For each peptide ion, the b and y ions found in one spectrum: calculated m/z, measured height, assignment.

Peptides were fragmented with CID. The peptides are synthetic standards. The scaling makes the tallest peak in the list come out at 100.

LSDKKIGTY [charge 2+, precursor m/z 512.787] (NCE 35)
#1 (182.081 16%) <y1>
#2 (201.123 7%) <b2>
#3 (283.129 6%) <y2>
#4 (286.674 1%) <b5++>
#5 (291.168 1%) <y5++>
#6 (316.150 4%) <b3>
#7 (340.150 5%) <y3>
#8 (343.216 1%) <b6++>
#9 (355.216 9%) <y6++>
#10 (371.727 3%) <b7++>
#11 (412.729 53%) <y7++>
#12 (422.250 18%) <b8++>
#13 (444.245 4%) <b4>
#14 (453.234 4%) <y4>
#15 (456.245 100%) <y8++>
#16 (572.340 5%) <b5>
#17 (581.329 22%) <y5>
#18 (685.424 10%) <b6>
#19 (709.424 26%) <y6>
#20 (742.446 5%) <b7>
#21 (824.451 26%) <y7>
#22 (843.493 7%) <b8>
#23 (911.483 7%) <y8>

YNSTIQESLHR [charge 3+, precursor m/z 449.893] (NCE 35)
#1 (156.593 2%) <y2++>
#2 (175.119 8%) <y1>
#3 (256.651 1%) <y4++>
#4 (278.114 88%) <b2>
#5 (321.172 5%) <y5++>
#6 (425.262 19%) <y3>
#7 (441.743 9%) <y7++>
#8 (466.193 2%) <b4>
#9 (492.267 38%) <y8++>
#10 (512.294 24%) <y4>
#11 (535.783 15%) <y9++>
#12 (579.277 7%) <b5>
#13 (587.280 4%) <b10++>
#14 (592.805 100%) <y10++>
#15 (641.337 40%) <y5>
#16 (707.336 2%) <b6>
#17 (769.395 13%) <y6>
#18 (836.378 1%) <b7>
#19 (882.479 1%) <y7>
#20 (923.411 1%) <b8>
#21 (983.527 1%) <y8>
#22 (1036.495 1%) <b9>
#23 (1070.559 1%) <y9>
#24 (1173.553 1%) <b10>

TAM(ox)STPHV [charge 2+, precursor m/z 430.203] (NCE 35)
#1 (173.092 23%) <b2>
#2 (227.126 1%) <y4++>
#3 (255.145 4%) <y2>
#4 (270.642 1%) <y5++>
#5 (320.127 8%) <b3>
#6 (344.160 100%) <y6++>
#7 (352.198 21%) <y3>
#8 (371.663 14%) <b7++>
#9 (379.679 20%) <y7++>
#10 (407.159 7%) <b4>
#11 (453.246 7%) <y4>
#12 (508.207 3%) <b5>
#13 (540.278 46%) <y5>
#14 (605.260 1%) <b6>
#15 (687.313 78%) <y6>
#16 (742.319 1%) <b7>
#17 (758.350 2%) <y7>

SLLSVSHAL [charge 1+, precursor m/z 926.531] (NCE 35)
#1 (314.207 1%) <b3>
#2 (340.198 8%) <y3>
#3 (401.239 1%) <b4>
#4 (427.230 19%) <y4>
#5 (500.308 1%) <b5>
#6 (526.298 4%) <y5>
#7 (587.340 1%) <b6>
#8 (613.330 10%) <y6>
#9 (724.399 22%) <b7>
#10 (726.414 7%) <y7>
#11 (795.436 100%) <b8>
#12 (839.499 1%) <y8>

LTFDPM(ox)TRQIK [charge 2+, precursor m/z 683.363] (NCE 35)
#1 (215.139 9%) <b2>
#2 (260.197 1%) <y2>
#3 (323.206 2%) <y5++>
#4 (362.207 1%) <b3>
#5 (388.255 2%) <y3>
#6 (396.723 1%) <y6++>
#7 (445.250 58%) <y7++>
#8 (477.234 52%) <b4>
#9 (489.739 1%) <b8++>
#10 (544.357 17%) <y4>
#11 (553.769 7%) <b9++>
#12 (574.287 2%) <b5>
#13 (576.298 22%) <y9++>
#14 (610.311 8%) <b10++>
#15 (626.821 11%) <y10++>
#16 (645.404 5%) <y5>
#17 (721.323 1%) <b6>
#18 (792.440 1%) <y6>
#19 (822.370 2%) <b7>
#20 (889.492 100%) <y7>
#21 (978.471 3%) <b8>
#22 (1004.519 5%) <y8>
#23 (1106.530 8%) <b9>
#24 (1151.588 3%) <y9>
#25 (1219.614 15%) <b10>

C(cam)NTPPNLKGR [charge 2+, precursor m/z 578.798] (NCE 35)
#1 (175.119 2%) <y1>
#2 (232.140 6%) <y2>
#3 (275.081 14%) <b2>
#4 (294.185 1%) <y5++>
#5 (342.711 3%) <y6++>
#6 (360.235 5%) <y3>
#7 (376.129 15%) <b3>
#8 (391.238 16%) <y7++>
#9 (441.761 10%) <y8++>
#10 (463.232 2%) <b8++>
#11 (473.181 3%) <b4>
#12 (473.319 3%) <y4>
#13 (491.742 1%) <b9++>
#14 (498.783 1%) <y9++>
#15 (570.234 100%) <b5>
#16 (587.362 1%) <y5>
#17 (684.277 9%) <b6>
#18 (684.415 9%) <y6>
#19 (781.468 65%) <y7>
#20 (797.361 2%) <b7>
#21 (882.516 12%) <y8>
#22 (925.456 2%) <b8>
#23 (982.477 3%) <b9>

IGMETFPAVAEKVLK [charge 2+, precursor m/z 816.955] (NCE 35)
#1 (260.197 2%) <y2>
#2 (302.153 1%) <b3>
#3 (359.265 2%) <y3>
#4 (429.276 1%) <y8++>
#5 (431.196 5%) <b4>
#6 (477.803 2%) <y9++>
#7 (487.360 7%) <y4>
#8 (532.244 5%) <b5>
#9 (551.337 1%) <y10++>
#10 (616.403 8%) <y5>
#11 (666.382 6%) <y12++>
#12 (679.312 10%) <b6>
#13 (687.360 17%) <b13++>
#14 (687.440 17%) <y6>
#15 (731.902 13%) <y13++>
#16 (760.413 13%) <y14++>
#17 (776.365 3%) <b7>
#18 (786.508 9%) <y7>
#19 (847.402 1%) <b8>
#20 (857.545 4%) <y8>
#21 (946.470 3%) <b9>
#22 (954.598 100%) <y9>
#23 (1017.507 2%) <b10>
#24 (1101.667 24%) <y10>
#25 (1146.550 2%) <b11>
#26 (1202.714 18%) <y11>
#27 (1274.645 3%) <b12>
#28 (1331.757 3%) <y12>
#29 (1373.713 6%) <b13>
#30 (1462.797 1%) <y13>
#31 (1486.797 6%) <b14>
#32 (1519.819 1%) <y14>